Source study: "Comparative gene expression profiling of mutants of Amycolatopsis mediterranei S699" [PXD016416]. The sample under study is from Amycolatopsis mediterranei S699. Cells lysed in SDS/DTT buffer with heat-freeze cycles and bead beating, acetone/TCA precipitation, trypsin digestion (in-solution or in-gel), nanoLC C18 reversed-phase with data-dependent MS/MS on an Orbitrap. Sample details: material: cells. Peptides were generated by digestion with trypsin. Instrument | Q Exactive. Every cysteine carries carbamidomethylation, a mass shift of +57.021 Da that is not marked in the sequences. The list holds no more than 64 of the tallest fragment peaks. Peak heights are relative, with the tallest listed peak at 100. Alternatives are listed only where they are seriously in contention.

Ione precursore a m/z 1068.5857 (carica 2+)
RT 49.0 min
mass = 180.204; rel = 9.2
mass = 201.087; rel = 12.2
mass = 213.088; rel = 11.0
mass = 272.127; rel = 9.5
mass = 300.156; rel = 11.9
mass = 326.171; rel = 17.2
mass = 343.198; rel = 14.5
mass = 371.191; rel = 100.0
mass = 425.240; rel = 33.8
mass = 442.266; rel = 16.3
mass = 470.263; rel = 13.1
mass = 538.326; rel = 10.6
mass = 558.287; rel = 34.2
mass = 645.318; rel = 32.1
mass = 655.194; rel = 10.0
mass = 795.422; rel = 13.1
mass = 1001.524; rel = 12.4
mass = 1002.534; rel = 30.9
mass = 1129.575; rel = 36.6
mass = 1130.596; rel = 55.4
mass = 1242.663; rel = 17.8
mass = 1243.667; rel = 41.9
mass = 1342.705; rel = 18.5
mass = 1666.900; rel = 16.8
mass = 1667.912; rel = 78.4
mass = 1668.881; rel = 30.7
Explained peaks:
y5: 558.287
y6 +S: 645.318
y10: 1001.524
y12 +GA: 1129.575
y13 +I: 1242.663
y17: 1666.900
b4: 371.191
b5 +V: 470.263
b8 +PDI: 795.422
a4: 343.198
a5: 442.266
AE internal: 201.087
PD internal: 213.088
AEV internal: 300.156
EVP internal: 326.171
VPDI internal: 425.240
PDIVI internal: 538.326
ID: VAAEVPDIVIGAGTVVSPDQAK
Conf.: very likely
Not ruled out: none found
Modified residues: none; Elemental formula: C94H158N24O32; Explained intensity: 59%; Bonds covered: 8 of 21; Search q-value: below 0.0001